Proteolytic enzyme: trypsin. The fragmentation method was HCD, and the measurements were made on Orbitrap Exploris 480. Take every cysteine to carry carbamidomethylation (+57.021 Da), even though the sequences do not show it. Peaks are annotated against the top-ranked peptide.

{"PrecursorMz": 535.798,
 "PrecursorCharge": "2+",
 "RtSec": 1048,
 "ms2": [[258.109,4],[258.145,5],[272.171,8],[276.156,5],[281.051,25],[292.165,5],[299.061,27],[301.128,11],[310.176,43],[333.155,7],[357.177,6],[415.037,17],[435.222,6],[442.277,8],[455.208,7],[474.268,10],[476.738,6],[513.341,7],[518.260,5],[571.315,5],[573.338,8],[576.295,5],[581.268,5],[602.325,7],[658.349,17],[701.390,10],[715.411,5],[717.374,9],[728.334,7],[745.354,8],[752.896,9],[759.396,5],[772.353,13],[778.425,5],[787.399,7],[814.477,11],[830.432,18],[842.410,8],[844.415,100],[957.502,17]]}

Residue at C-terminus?
Arginine (R).

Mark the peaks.
272.171 y2 +PR; 442.277 y4 +GL; 571.315 y5 +E; 658.349 y6 +S; 787.399 y7 +E; 844.415 y8 +G; 957.502 y9 +L

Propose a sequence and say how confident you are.
ILGESEGLPR, probability 99%
Probably mixed in: EQIQVALDR, 2+, precursor 536.29. Ions: 258.109 b2; 474.268 y4; 573.338 y5; 701.390 y6; 814.477 y7